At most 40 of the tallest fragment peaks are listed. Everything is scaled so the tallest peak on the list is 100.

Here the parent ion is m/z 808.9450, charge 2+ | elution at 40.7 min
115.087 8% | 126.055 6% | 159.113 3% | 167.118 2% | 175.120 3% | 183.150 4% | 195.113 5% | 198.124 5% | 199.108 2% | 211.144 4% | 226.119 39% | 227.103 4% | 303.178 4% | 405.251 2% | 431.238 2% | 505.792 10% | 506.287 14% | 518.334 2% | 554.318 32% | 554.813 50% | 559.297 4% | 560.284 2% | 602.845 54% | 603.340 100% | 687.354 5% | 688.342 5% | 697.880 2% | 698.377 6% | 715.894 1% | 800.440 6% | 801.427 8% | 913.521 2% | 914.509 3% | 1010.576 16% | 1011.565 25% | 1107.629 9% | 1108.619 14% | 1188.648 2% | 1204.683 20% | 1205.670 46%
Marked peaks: 603.340 y10++, 554.813 y9++, 1205.670 y10, 226.119 internal-PQ, 1011.565 y8, 1108.619 y9, 506.287 y8++, 801.427 y6, 800.440 p-NH3++, 688.342 y5, 198.124 internal-PQ-CO, 195.113 internal-PP, 559.297 y4, 183.150 internal-PL-CO, 211.144 internal-PL, 303.178 y2, 914.509 y7, 159.113 a2, 175.120 y1, 431.238 y3, 405.251 internal-PPPL, 518.334 internal-PPPLL, 167.118 internal-PP-CO, 1188.648 y10-NH3, 715.894 y12++
Potential peptides:
- SVPQPPPLLQ[Deamidated]QQQR (prob. 0.70)
- SVPQPPPLLQQ[Deamidated]QQR (prob. 0.25)
The peaks do not settle the modification site.
From protein: CUGBP Elav-like family member 5 (CELF5, Q8N6W0) | Location: 381-394

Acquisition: Taxonomy: Homo sapiens. The fragments were produced by HCD.